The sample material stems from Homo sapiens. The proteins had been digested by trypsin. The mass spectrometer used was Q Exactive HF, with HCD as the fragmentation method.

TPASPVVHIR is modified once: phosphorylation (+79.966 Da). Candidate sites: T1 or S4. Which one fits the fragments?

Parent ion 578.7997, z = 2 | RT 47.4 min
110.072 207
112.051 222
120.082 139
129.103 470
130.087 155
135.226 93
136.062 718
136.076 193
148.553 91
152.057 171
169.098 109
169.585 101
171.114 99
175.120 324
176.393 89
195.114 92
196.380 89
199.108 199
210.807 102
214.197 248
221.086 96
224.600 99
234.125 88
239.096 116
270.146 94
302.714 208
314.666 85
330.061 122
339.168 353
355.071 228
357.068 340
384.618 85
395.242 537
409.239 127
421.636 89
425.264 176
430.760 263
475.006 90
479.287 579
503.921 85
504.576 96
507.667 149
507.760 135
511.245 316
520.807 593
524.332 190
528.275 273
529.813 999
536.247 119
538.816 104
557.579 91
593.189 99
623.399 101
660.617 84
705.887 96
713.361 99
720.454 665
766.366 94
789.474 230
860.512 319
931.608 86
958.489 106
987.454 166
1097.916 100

The modification must be on S4, not on T1, to fit b2 at 199.108, y9^2 at 528.275 and y8 at 958.489. The modified residue is S4: TPAS(ph)PVVHIR.

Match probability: 99%
Annotation: H immonium 110.072 | PA internal 169.098 | a2 171.114 | y1 175.120 | b2 199.108 | b3 270.146 | b4-98 339.168 | y7-98^2 395.242 | y3 425.264 | y8-98^2 430.760 | y9-98^2 479.287 | y4 524.332 | y9^2 528.275 | precursor-98^2 529.813 | y5 623.399 | y6 720.454 | y7-98 789.474 | y8-98 860.512 | y8 958.489